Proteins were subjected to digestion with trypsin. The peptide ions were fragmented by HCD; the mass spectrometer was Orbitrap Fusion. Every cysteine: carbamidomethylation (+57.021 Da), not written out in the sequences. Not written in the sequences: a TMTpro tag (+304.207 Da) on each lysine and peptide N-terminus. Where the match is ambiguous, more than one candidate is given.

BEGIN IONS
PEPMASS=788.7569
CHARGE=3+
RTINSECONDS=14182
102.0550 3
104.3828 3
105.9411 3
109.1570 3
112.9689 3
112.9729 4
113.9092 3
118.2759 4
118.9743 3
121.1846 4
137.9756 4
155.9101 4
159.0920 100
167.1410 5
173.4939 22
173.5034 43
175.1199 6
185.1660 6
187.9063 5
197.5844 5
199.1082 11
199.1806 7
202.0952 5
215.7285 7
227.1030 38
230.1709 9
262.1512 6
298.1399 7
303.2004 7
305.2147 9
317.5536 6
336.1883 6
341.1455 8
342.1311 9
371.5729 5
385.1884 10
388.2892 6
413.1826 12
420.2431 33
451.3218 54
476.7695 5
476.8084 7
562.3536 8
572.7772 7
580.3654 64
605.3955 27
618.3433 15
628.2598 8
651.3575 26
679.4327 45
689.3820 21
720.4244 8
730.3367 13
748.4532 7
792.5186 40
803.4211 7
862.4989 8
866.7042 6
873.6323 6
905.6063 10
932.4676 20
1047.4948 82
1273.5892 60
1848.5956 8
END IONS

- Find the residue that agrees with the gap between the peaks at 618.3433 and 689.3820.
  The separation is 71.0387, consistent with alanine (A) at residue mass 71.0371.

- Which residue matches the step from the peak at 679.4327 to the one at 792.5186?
  Gap of 113.0859 observed, consistent with residue mass 113.0841 for leucine or isoleucine (L/I).

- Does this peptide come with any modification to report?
  No, none.

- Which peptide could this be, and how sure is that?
  DPTANEDPEWILVEK
Est. probability: 0.99
Runners-up: none found

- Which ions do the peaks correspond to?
  159.0920	imm(W)
1047.4948	b(7)
580.3654	y(2)
1273.5892	b(9)
451.3218	y(1)
679.4327	y(3)
792.5186	y(4)
227.1030	int(PE)
420.2431	b(1)
689.3820	b(4)
932.4676	b(6)
618.3433	b(3)
413.1826	int(PEW)
199.1082	int(PT)
905.6063	y(5)
342.1311	int(EDP)
305.2147	intact tag
562.3536	y(2)-H2O
628.2598	int(PTANED)
803.4211	b(5)
102.0550	imm(E)

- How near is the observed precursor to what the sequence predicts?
  -0.7 ppm, based on a calculated m/z of 788.7575.

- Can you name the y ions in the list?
  y1, y2, y3, y4 and y5.